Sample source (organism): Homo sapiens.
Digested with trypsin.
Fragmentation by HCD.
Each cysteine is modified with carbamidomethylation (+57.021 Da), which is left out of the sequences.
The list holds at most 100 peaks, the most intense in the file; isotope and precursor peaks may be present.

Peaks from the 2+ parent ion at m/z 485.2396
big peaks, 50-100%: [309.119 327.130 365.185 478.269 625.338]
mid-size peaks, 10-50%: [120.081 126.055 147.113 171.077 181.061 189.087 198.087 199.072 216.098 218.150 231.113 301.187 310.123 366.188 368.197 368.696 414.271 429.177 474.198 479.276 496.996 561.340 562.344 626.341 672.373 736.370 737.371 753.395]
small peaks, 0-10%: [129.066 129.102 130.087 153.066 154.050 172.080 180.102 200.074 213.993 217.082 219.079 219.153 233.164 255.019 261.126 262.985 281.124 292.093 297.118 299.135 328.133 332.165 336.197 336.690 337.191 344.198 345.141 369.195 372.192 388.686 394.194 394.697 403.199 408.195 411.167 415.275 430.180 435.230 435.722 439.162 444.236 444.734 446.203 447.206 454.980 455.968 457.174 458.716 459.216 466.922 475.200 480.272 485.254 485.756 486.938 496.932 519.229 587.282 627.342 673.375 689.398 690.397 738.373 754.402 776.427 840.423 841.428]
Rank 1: ESQFLM[+15.9949]AK
Probability: 99%
Calculated monoisotopic mass: 968.4637 Da
Precursor error: +1.0 ppm
Intensity explained: 65%
Protein match: Homeobox expressed in ES cells 1 (HESX1, Q9UBX0)
Residues: 169-176
Residues whose order the peaks leave open: none
Ions assigned: 120.08 [immonium F], 129.10 [y1-H2O+], 130.09 [y1-NH3+], 147.11 [y1+], 189.09 [a2+], 198.09 [int(SQ-H2O)], 199.07 [b2-H2O+], 200.07 [b2-H2O+ iso1], 216.10 [int(SQ)], 217.08 [b2+], 218.15 [y2+], 219.08 [int(M[+15.9949]A)], 219.15 [y2+ iso1], 261.13 [int(LM[+15.9949])], 301.19 [y3-CH4SO+], 327.13 [b3-H2O+], 328.13 [b3-H2O+ iso1], 332.17 [int(LM[+15.9949]A)], 345.14 [b3+], 365.19 [y3+], 366.19 [y3+ iso1], 408.20 [int(FLM[+15.9949])], 414.27 [y4-CH4SO+], 415.28 [y4-CH4SO+ iso1], 474.20 [b4-H2O+], 475.20 [b4-H2O+ iso1], 478.27 [y4+], 479.28 [y4+ iso1], 561.34 [y5-CH4SO+], 562.34 [y5-CH4SO+ iso1], 587.28 [b5-H2O+], 625.34 [y5+], 626.34 [y5+ iso1], 627.34 [y5+ iso2], 689.40 [y6-CH4SO+], 690.40 [y6-CH4SO+ iso1], 736.37 [y6-NH3+], 737.37 [y6-NH3+ iso1], 738.37 [y6-NH3+ iso2], 753.40 [y6+], 754.40 [y6+ iso1], 776.43 [y7-CH4SO+], 840.42 [y7+], 841.43 [y7+ iso1]